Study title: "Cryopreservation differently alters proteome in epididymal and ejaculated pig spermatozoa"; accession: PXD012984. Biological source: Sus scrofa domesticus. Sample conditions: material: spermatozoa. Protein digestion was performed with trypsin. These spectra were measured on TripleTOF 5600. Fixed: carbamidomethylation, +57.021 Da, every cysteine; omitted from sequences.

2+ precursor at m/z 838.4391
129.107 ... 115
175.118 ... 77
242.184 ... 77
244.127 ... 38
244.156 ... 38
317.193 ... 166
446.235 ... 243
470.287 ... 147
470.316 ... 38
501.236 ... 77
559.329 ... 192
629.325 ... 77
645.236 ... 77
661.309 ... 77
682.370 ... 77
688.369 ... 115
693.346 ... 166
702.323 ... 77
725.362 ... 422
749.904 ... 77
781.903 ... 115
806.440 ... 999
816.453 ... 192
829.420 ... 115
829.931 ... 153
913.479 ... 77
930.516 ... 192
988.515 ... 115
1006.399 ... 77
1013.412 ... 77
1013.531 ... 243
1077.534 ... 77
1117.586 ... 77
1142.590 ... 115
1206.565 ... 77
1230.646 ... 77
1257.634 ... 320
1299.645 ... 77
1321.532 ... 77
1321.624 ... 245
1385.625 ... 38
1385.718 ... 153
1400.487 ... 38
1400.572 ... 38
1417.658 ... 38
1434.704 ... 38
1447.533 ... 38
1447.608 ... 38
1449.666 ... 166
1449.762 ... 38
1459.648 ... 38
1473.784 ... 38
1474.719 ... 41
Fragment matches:
  806.440 prec-CH4SO++
  725.362 y12++
  1321.624 y11
  446.235 y4
  559.329 y5
  816.453 y7
  930.516 y8
  317.193 y3
  829.931 prec-NH3++
  1142.590 y10-CH4SO
  688.369 y6
  781.903 y13++
  829.420 prec-H2O++
  988.515 b8
  175.118 y1
  661.309 y11++
  749.904 y13-CH4SO++
  913.479 y8-NH3
  1077.534 y9
  1206.565 y10
  1230.646 b10
Best candidate: ILKDEM(ox)NKEIEAAR
Conf.: near certain
PTMs: oxidation on M6
Elemental formula: C70H122N20O25S
Theoretical neutral mass: 1674.8611 Da
Precursor mass error: +1.5 ppm
Intensity explained: 59%
Backbone bonds with an ion: 12 of 13
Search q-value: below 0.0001
Precursor neutral mass: 1674.864 Da
Residues whose order the peaks leave open: none